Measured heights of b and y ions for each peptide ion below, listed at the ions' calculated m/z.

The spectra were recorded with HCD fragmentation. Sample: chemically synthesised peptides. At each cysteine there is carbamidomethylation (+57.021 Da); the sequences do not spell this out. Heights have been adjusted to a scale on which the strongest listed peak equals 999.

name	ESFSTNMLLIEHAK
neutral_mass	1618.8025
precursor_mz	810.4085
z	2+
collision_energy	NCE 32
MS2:
710.420 = 999 "y6",
484.251 = 969 "y4",
355.209 = 953 "y3",
823.504 = 935 "y7",
597.336 = 867 "y5",
1068.587 = 768 "y9",
954.544 = 573 "y8",
1256.667 = 513 "y11",
1169.635 = 486 "y10",
217.082 = 319 "b2",
218.150 = 300 "y2",
147.113 = 164 "y1",
364.150 = 136 "b3",
585.321 = 113 "y10^2+",
628.837 = 104 "y11^2+",
1403.735 = 92 "y12",
702.371 = 75 "y12^2+",
451.182 = 58 "b4",
797.313 = 50 "b7"
END

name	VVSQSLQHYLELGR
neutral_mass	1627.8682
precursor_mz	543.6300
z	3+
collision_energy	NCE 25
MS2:
715.873 = 999 "y12^2+",
199.144 = 168 "b2",
765.407 = 107 "y13^2+",
608.328 = 85 "y10^2+",
672.357 = 33 "y11^2+",
564.812 = 17 "y9^2+",
587.351 = 15 "y5",
750.414 = 15 "y6",
474.267 = 14 "y4",
887.473 = 13 "y7",
345.224 = 12 "y3",
286.176 = 11 "b3",
444.240 = 10 "y7^2+",
508.270 = 8 "y8^2+",
1015.532 = 7 "y8",
232.140 = 7 "y2",
1215.648 = 5 "y10",
175.119 = 2 "y1",
414.235 = 2 "b4",
440.238 = 2 "b8^2+",
501.267 = 2 "b5",
1128.616 = 2 "y9",
521.769 = 1 "b9^2+",
578.311 = 1 "b10^2+",
879.468 = 1 "b8",
375.711 = 1 "y6^2+",
1042.532 = 1 "b9",
742.409 = 1 "b7",
614.351 = 1 "b6",
642.833 = 1 "b11^2+",
294.179 = 1 "y5^2+"
END

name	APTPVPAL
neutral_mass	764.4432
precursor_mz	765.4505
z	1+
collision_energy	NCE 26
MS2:
466.266 = 999 "b5",
300.192 = 717 "y3",
496.313 = 511 "y5",
634.356 = 120 "b7",
270.145 = 110 "b3",
597.361 = 84 "y6",
169.097 = 65 "b2",
367.198 = 40 "b4",
694.413 = 38 "y7",
563.319 = 23 "b6",
399.260 = 16 "y4",
203.139 = 4 "y2"
END

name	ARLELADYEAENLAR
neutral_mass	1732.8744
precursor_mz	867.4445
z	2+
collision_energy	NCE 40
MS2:
769.420 = 999 "b7",
965.469 = 632 "y8",
175.119 = 611 "y1",
1061.526 = 310 "b9",
673.363 = 288 "y6",
1151.533 = 283 "y10",
473.283 = 276 "y4",
470.272 = 255 "b4",
1375.649 = 206 "b12",
1080.496 = 193 "y9",
932.484 = 180 "b8",
228.146 = 178 "b2",
1264.617 = 176 "y11",
1261.606 = 150 "b11",
1506.743 = 118 "y13",
1132.563 = 117 "b10",
802.405 = 108 "y7",
583.356 = 102 "b5",
654.393 = 99 "b6",
246.156 = 96 "y2",
1393.659 = 85 "y12",
359.240 = 78 "y3",
602.326 = 54 "y5",
531.267 = 51 "b9^2+",
466.745 = 39 "b8^2+",
341.230 = 33 "b3",
385.214 = 17 "b7^2+",
1559.770 = 12 "b14",
1488.733 = 12 "b13",
566.785 = 11 "b10^2+"
END

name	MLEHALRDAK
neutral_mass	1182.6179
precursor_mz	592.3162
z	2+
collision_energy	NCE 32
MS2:
147.113 = 999 "y1",
966.483 = 438 "b8",
673.399 = 335 "y6",
483.745 = 291 "b8^2+",
489.278 = 265 "y4",
810.458 = 251 "y7",
470.254 = 194 "y8^2+",
602.362 = 166 "y5",
511.233 = 150 "b4",
245.132 = 148 "b2",
405.733 = 146 "y7^2+",
218.150 = 104 "y2"
END

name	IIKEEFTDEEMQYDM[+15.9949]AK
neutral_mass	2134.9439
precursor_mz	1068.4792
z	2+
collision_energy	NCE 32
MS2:
955.395 = 999 "y15^2+",
484.313 = 762 "b4",
1376.534 = 645 "y11",
1523.603 = 535 "y12",
365.185 = 470 "y3",
902.375 = 446 "y7",
643.276 = 421 "y5",
1275.487 = 391 "y10",
480.212 = 357 "y4",
613.356 = 291 "b5",
1160.460 = 286 "y9",
227.175 = 252 "b2",
147.113 = 222 "y1",
1234.584 = 220 "b10",
976.499 = 201 "b8",
1031.417 = 196 "y8",
218.150 = 191 "y2"
END

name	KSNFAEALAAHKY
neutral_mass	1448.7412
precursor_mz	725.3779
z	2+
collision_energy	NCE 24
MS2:
634.841 = 999 "b12^2+",
310.176 = 227 "y2",
1140.580 = 143 "b11",
447.235 = 114 "y3",
1003.521 = 111 "b10",
570.793 = 88 "b11^2+",
661.330 = 82 "y12^2+",
973.510 = 75 "y9",
589.309 = 65 "y5",
773.430 = 61 "y7",
518.272 = 59 "y4",
902.473 = 57 "y8",
1321.654 = 54 "y12",
932.484 = 46 "b9",
861.446 = 45 "b8",
702.393 = 42 "y6",
548.283 = 41 "b5",
677.325 = 39 "b6",
1234.621 = 36 "y11",
477.246 = 35 "b4",
748.362 = 34 "b7",
1120.579 = 32 "y10",
617.814 = 27 "y11^2+",
216.134 = 21 "b2",
330.177 = 14 "b3",
560.793 = 6 "y10^2+",
466.745 = 5 "b9^2+",
182.081 = 5 "y1"
END

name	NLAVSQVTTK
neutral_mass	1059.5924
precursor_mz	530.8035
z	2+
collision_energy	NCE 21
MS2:
833.473 = 999 "y8",
228.134 = 692 "b2",
762.436 = 464 "y7",
663.367 = 458 "y6",
299.171 = 317 "b3",
398.240 = 146 "b4",
349.208 = 68 "y3",
147.113 = 66 "y1",
473.782 = 62 "y9^2+",
576.335 = 54 "y5"
END

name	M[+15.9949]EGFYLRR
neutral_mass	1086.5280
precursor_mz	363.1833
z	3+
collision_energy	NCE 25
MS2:
406.232 = 999 "y6^2+",
470.754 = 495 "y7^2+",
304.187 = 363 "y4^2+",
222.656 = 273 "y3^2+",
175.119 = 135 "y1",
377.722 = 112 "y5^2+",
277.085 = 19 "b2",
166.114 = 17 "y2^2+",
444.304 = 14 "y3",
331.220 = 10 "y2",
607.367 = 10 "y4",
334.107 = 4 "b3"
END

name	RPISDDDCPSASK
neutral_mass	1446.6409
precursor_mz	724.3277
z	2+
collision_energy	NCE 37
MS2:
799.358 = 999 "b7",
959.389 = 721 "b8",
234.145 = 513 "y2",
684.331 = 265 "b6",
147.113 = 248 "y1",
489.267 = 246 "y5",
569.304 = 202 "b5",
305.182 = 199 "y3",
649.297 = 141 "y6",
254.161 = 133 "b2",
1214.511 = 111 "b11",
400.183 = 110 "b7^2+",
1143.474 = 106 "b10",
367.245 = 104 "b3",
480.198 = 84 "b8^2+",
1301.543 = 66 "b12",
392.214 = 56 "y4",
764.324 = 45 "y7",
454.277 = 35 "b4",
1081.410 = 35 "y10",
1291.547 = 31 "y12",
879.351 = 30 "y8",
325.152 = 29 "y6^2+",
572.240 = 21 "b10^2+",
1056.442 = 15 "b9",
528.724 = 13 "b9^2+",
342.669 = 11 "b6^2+",
994.378 = 11 "y9",
646.277 = 8 "y12^2+"
END

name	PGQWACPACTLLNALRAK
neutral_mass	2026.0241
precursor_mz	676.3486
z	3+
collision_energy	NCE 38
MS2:
785.499 = 999 "y7",
672.415 = 987 "y6",
283.140 = 669 "b3",
700.287 = 558 "b6",
558.372 = 353 "y5",
999.631 = 347 "y9",
540.257 = 323 "b5",
1327.751 = 309 "y12",
1159.662 = 309 "y10",
147.113 = 292 "y1",
469.219 = 204 "b4",
868.377 = 201 "b8",
664.379 = 198 "y12^2+",
155.081 = 170 "b2",
487.335 = 156 "y4",
374.251 = 144 "y3",
1230.699 = 58 "y11",
218.150 = 51 "y2",
580.334 = 44 "y10^2+",
336.711 = 33 "y6^2+"
END

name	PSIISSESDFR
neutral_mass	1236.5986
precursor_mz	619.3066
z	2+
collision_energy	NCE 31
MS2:
827.353 = 999 "y7",
940.437 = 671 "y8",
298.176 = 599 "b3",
185.092 = 538 "b2",
322.187 = 503 "y2",
1140.553 = 280 "y10",
1053.521 = 237 "y9",
740.321 = 229 "y6",
411.260 = 131 "b4",
524.246 = 90 "y4",
653.289 = 74 "y5",
175.119 = 74 "y1",
498.292 = 50 "b5",
916.426 = 44 "b9",
585.324 = 23 "b6",
437.214 = 20 "y3",
470.722 = 16 "y8^2+"
END

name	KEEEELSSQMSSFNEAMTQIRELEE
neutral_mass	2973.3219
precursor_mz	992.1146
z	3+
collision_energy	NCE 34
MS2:
675.331 = 999 "y5",
1017.521 = 973 "y8",
788.415 = 673 "y6",
1148.562 = 630 "y9",
148.060 = 617 "y1",
758.357 = 583 "b6",
1219.599 = 489 "y10",
1060.479 = 422 "b9",
916.473 = 418 "y7",
845.389 = 413 "b7",
645.273 = 354 "b5",
1191.520 = 208 "b10",
932.421 = 179 "b8",
878.373 = 175 "b15^2+",
1462.684 = 166 "y12",
516.230 = 163 "b4",
1278.552 = 130 "b11",
1349.620 = 124 "b23^2+",
277.103 = 119 "y2",
387.187 = 109 "b3",
596.264 = 105 "b10^2+",
1348.641 = 100 "y11",
423.198 = 96 "b7^2+",
258.145 = 84 "b2"
END

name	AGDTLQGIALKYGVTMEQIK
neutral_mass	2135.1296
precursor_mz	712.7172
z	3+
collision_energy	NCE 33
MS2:
1068.539 = 999 "y9",
905.476 = 819 "y8",
775.934 = 648 "y14^2+",
749.386 = 601 "y6",
345.140 = 515 "b4",
244.093 = 502 "b3",
1196.634 = 370 "y10",
839.963 = 356 "y15^2+",
147.113 = 339 "y1",
129.066 = 335 "b2",
598.821 = 314 "y10^2+",
896.505 = 275 "y16^2+",
260.197 = 257 "y2",
458.225 = 241 "b5",
648.339 = 237 "y5",
517.298 = 229 "y4",
690.881 = 227 "y12^2+",
388.255 = 225 "y3",
848.455 = 153 "y7",
1309.718 = 138 "y11",
827.426 = 135 "b9",
947.029 = 135 "y17^2+",
1380.755 = 127 "y12",
655.363 = 113 "y11^2+",
747.423 = 100 "y13^2+",
586.283 = 94 "b6",
1004.543 = 77 "y18^2+",
1033.054 = 46 "y19^2+",
756.389 = 44 "b8"
END